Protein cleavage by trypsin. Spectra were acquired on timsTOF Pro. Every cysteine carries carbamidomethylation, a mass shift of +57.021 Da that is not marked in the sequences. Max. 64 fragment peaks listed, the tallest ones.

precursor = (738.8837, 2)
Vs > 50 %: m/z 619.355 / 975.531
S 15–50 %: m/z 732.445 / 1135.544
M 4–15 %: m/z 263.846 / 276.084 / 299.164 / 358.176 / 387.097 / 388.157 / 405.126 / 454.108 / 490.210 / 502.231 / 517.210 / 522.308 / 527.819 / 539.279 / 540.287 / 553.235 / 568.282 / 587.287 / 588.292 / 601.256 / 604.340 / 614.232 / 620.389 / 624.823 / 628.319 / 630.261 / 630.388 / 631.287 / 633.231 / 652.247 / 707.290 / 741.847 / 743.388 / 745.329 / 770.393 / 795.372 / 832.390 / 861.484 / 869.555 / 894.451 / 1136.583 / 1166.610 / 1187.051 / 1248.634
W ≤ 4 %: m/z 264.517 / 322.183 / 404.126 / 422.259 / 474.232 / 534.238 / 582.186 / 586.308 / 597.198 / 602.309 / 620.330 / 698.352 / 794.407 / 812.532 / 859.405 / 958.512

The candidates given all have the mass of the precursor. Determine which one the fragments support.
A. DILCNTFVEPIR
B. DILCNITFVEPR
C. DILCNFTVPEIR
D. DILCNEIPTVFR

D = DILCNEIPTVFR. Matched b and y ions by option: 7 for A, 7 for B, 7 for C and 12 for D.

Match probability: 0.99
Fragment matches: y2 322.183; int. CNE 404.126; b4 502.231; int. LCNE 517.210; y4 522.308; y9++ 568.282; y5 619.355; y10++ 624.823; y6 732.445; b6 745.329; y7 861.484; y8-NH3 958.512; y8 975.531; y9 1135.544; y10 1248.634